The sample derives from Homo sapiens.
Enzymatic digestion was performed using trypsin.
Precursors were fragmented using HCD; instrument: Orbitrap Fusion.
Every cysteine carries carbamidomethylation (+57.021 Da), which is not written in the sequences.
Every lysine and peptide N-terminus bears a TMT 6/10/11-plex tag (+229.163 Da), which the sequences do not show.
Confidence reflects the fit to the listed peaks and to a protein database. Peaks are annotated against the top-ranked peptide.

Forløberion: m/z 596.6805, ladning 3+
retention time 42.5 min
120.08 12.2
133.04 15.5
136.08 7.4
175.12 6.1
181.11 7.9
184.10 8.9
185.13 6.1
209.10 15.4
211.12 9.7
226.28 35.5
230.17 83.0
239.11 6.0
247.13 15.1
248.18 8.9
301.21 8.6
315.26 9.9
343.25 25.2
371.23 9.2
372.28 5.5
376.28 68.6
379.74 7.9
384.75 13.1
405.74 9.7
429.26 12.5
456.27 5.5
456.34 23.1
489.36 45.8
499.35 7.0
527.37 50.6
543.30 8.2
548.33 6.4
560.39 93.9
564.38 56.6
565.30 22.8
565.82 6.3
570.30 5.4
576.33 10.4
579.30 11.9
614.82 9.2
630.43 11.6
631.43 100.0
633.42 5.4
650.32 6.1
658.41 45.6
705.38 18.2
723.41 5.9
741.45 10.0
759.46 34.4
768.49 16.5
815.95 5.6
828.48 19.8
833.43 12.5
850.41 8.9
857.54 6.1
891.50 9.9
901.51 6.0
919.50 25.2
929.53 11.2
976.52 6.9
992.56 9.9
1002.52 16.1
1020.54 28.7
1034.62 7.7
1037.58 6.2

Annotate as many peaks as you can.
- 133.04: immonium C(cam)
- 181.11: int(HA-CO)
- 185.13: int(IA)
- 209.10: int(HA)
- 211.12: int(TH-CO)
- 230.17: cleaved tag
- 239.11: int(TH)
- 315.26: a1+
- 343.25: b1+
- 376.28: y1+
- 384.75: y5++
- 456.34: b2+
- 489.36: y2+
- 527.37: b3+
- 560.39: y3+
- 565.82: y8++
- 570.30: b8-H2O++
- 579.30: b8++
- 614.82: b9++
- 631.43: y4+
- 658.41: b4+
- 741.45: b5-H2O+
- 759.46: b5+
- 768.49: y5+
- 919.50: b6+
- 1002.52: b7-H2O+
- 1020.54: b7+

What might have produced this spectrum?
IIAMTCTHAALK
Estimated confidence: 99%

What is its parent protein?
RNA helicase aquarius (AQR, O60306), residues 1034 to 1045.

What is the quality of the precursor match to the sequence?
Calc. m/z 596.6807, error -0.4 ppm.

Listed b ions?
b1, b2, b3, b4, b5, b6, b7, b8 and b9.

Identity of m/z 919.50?
The peak at m/z 919.50 belongs to b6+, i.e. the first 6 residues (IIAMTC), charge 1+.